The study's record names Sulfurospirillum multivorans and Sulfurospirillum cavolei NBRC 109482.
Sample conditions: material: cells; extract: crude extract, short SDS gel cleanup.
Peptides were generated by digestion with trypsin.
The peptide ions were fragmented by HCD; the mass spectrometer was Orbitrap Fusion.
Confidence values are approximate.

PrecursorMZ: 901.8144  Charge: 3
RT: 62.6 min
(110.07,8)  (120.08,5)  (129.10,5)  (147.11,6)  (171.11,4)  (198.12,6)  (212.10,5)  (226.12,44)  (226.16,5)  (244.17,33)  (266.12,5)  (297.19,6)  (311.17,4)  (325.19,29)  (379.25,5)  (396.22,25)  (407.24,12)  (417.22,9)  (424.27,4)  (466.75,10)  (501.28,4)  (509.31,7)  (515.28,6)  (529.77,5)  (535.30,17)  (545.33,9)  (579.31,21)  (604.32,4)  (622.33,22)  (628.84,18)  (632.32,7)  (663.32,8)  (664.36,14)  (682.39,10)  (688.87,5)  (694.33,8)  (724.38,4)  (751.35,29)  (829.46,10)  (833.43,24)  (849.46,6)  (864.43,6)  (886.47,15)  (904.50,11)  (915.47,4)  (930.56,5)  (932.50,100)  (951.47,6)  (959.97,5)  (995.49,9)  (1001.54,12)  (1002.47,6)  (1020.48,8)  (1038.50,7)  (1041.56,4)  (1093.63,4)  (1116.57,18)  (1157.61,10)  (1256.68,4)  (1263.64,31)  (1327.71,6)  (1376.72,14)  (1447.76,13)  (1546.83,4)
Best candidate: VAVHQSPNVPQVAIFDTAFHSTLPK
Confidence: 0.99
PTMs: none; Monoisotopic mass: 2702.4180 Da; Explained intensity: 84%; Bonds covered: 18 of 24; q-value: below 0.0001; Protein: Acetate kinase (ackA, A0AA86ALM5); Residues: 135-159; Species: Sulfurospirillum multivorans; Neutral mass: 2702.421 Da; Residues the ladder does not order: V1-A2, V3-H4, P7-N8, T17-A18, S21-L23
Assigned peaks: 147.11: y1 | 244.17: y2 | 545.33: y5 | 682.39: y6 | 829.46: y7 | 1001.54: y9 | 501.28: y9++ | 1116.57: y10 | 1263.64: y11 | 632.32: y11++ | 1376.72: y12 | 688.87: y12++ | 1447.76: y13 | 724.38: y13++ | 1546.83: y14 | 886.47: y16++ | 1041.56: y19++ | 171.11: b2 | 407.24: b4 | 535.30: b5 | 622.33: b6 | 833.43: b8 | 417.22: b8++ | 932.50: b9 | 466.75: b9++ | 515.28: b10++ | 1157.61: b11 | 579.31: b11++ | 1256.68: b12 | 628.84: b12++ | 1327.71: b13 | 664.36: b13++ | 129.10: y1-H2O | 226.16: y2-H2O | 604.32: b6-H2O | 915.47: b9-NH3 | 379.25: a4 | 904.50: a9 | 198.12: internal-PQ-CO | 212.10: internal-PN | 226.12: internal-PQ | 266.12: internal-HQ | 311.17: internal-PNV | 325.19: internal-VPQ | 396.22: internal-PQVA | 509.31: internal-PQVAI | 110.07: immonium H | 120.08: immonium F